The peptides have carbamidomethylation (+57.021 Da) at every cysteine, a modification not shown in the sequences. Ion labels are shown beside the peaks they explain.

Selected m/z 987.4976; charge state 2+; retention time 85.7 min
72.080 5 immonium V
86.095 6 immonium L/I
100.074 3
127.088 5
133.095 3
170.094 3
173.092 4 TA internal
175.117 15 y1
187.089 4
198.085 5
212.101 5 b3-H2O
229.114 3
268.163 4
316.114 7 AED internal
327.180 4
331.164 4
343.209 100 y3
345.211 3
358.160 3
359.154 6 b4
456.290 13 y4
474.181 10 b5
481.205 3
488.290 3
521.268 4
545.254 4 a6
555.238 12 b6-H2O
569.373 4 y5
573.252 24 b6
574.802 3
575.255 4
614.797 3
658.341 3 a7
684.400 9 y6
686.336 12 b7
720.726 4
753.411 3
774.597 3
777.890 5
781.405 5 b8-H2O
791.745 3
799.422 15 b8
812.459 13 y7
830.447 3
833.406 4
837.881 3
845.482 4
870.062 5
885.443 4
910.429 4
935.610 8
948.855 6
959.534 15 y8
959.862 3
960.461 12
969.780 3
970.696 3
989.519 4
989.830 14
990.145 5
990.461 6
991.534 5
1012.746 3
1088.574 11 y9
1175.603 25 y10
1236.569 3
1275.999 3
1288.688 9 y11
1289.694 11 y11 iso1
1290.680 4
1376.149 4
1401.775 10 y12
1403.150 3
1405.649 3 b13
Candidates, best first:
- GTAEDVLLSEFQDLLPAR: fairly high, 90%
PTMs: none | Calculated mass: 1973.0106 Da | Mass error: -15.2 ppm | Explained intensity: 64% | Bonds covered: 13 of 17 | Protein: A-factor biosynthesis hotdog domain-containing protein (HU747_04165, A0ABR6V3J8) | Location: 15-32 | Species: Pseudomonas taiwanensis | Stretches of unproven order: G1-E4, P16-A17

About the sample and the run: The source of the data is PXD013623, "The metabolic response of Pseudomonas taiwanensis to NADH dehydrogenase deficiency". This sample is of Pseudomonas taiwanensis origin. Peptides were produced with trypsin as the protease. MS/MS acquired on 6550 iFunnel Q-TOF LC/MS.